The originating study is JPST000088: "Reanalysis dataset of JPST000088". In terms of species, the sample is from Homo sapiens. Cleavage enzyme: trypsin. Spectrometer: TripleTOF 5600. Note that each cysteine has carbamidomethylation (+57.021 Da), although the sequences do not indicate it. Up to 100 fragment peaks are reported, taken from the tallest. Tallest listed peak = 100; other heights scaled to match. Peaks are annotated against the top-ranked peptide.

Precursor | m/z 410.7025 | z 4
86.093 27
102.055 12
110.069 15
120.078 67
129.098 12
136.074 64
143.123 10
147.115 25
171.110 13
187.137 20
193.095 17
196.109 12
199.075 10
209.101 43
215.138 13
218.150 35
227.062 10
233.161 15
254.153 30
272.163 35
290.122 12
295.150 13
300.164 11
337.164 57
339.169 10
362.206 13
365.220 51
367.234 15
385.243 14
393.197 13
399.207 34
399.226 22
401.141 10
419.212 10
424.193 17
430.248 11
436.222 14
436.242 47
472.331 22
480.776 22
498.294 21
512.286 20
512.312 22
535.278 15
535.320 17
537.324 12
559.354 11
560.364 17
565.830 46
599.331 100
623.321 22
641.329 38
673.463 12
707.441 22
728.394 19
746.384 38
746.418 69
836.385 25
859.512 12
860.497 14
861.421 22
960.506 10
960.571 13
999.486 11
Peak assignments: 147.115: y1 +K, 218.150: y2 +A, 365.220: y3 +F, 512.286: y4 +F, 641.329: y5 +E, 861.421: y7 +GY, 209.101: b2 +AH, 337.164: b3 +Q, 436.222: b4 +V, 836.385: b8, 623.321: y5-H2O, 102.055: imm E, 110.069: imm H, 120.078: imm F, 136.074: imm Y
First choice: AHQVVEDGYEFFAK [0.99]
Modifications: none
Theoretical neutral mass: 1638.7678 Da
Precursor mass error: +8.0 ppm
Share of listed intensity explained: 34%
Bond coverage: 10 of 13
Order taken from the database: A1-H2, V5-D7